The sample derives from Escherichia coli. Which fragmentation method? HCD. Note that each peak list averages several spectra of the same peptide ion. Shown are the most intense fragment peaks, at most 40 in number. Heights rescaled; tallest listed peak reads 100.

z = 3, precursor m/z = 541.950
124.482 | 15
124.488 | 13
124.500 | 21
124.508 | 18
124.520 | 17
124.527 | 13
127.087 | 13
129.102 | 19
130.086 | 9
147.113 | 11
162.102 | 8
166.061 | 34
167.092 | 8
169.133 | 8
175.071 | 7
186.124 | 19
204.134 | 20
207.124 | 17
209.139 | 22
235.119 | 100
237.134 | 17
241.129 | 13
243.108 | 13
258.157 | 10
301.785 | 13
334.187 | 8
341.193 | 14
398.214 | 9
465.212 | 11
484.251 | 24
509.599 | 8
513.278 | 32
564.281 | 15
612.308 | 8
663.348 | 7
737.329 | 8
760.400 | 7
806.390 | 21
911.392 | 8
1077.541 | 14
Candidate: PHVNVGTIGHVDH[+57.0215]GK 0.80; alternatively PHVNVGTIGHVD[+57.0215]HGK 0.10; alternatively PHVNVGTIGH[+57.0215]VDHGK 0.05
The doubt is over which residue is modified.
What each peak is (best match): 147.113 (y_1), 204.134 (y_2), 398.214 (y_3), 612.308 (y_5), 806.390 (y_7), 1077.541 (y_10), 509.599 (y_14+++), 235.119 (b_2), 334.187 (b_3), 129.102 (y_1-H2O), 130.086 (y_1-NH3), 186.124 (y_2-H2O), 207.124 (a_2)